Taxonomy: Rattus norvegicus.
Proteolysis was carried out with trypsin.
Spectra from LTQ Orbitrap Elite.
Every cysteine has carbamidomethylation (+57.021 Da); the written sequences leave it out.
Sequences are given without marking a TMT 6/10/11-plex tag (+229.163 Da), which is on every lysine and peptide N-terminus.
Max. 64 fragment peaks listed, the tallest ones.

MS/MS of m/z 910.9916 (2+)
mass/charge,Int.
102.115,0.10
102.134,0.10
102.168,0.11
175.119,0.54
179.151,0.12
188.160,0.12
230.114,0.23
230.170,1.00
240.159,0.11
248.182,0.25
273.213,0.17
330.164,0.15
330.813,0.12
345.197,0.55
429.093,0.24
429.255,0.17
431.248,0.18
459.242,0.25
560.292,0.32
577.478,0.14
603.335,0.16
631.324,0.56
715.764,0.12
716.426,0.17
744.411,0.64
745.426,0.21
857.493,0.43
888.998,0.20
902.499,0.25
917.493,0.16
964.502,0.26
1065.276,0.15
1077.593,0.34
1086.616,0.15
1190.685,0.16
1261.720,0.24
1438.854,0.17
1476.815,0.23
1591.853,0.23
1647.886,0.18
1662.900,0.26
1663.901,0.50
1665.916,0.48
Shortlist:
#1 DNTALLTQVQTTMR [almost certain]
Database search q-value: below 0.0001
Protein match: Dynactin subunit 2 (Dctn2, Q6AYH5)
Location: 367-380
Protein's organism: Rattus norvegicus
Observed mass: 1819.969 Da
Order taken from the database: T7-Q8, V9-M13
Interpreted peaks:
175.119 y1
230.170 cleaved tag
345.197 b1
431.248 a2
459.242 b2
560.292 b3
603.335 a4
631.324 b4
744.411 b5
857.493 b6
964.502 y8
1077.593 y9
1086.616 b8